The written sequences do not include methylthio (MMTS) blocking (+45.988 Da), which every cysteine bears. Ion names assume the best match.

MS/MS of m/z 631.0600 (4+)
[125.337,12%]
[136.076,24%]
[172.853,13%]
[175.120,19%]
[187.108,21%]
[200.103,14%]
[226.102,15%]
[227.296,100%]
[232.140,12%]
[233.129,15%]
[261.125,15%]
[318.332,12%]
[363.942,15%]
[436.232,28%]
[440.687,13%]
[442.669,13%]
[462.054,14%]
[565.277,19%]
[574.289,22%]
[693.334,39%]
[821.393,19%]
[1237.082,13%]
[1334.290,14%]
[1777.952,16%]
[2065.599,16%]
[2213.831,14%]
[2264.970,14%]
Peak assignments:
136.076 → immonium Y
175.120 → y1
187.108 → b2
232.140 → y2
436.232 → y4
565.277 → y5
574.289 → int(PYIAE)
693.334 → y6
821.393 → y7
Likeliest peptide: VSPYIAELEQLEEQAQQEGFGR
Probability correct: 90%
Alternatives: n/a
Molecular formula: C110H169N29O39
Theoretical neutral mass: 2520.2132 Da
Precursor error: -0.9 ppm
Measured neutral mass: 2520.211 Da

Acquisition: Sampled organism(s): Arabidopsis thaliana. The sample: strain: Col-0; material: seedlings, 7-day-old; extract: streptavidin pull-down of biotinylated proteins, on-bead trypsin digest. The digestion used trypsin. The instrument in this experiment was Orbitrap Exploris 480; ions were fragmented by HCD.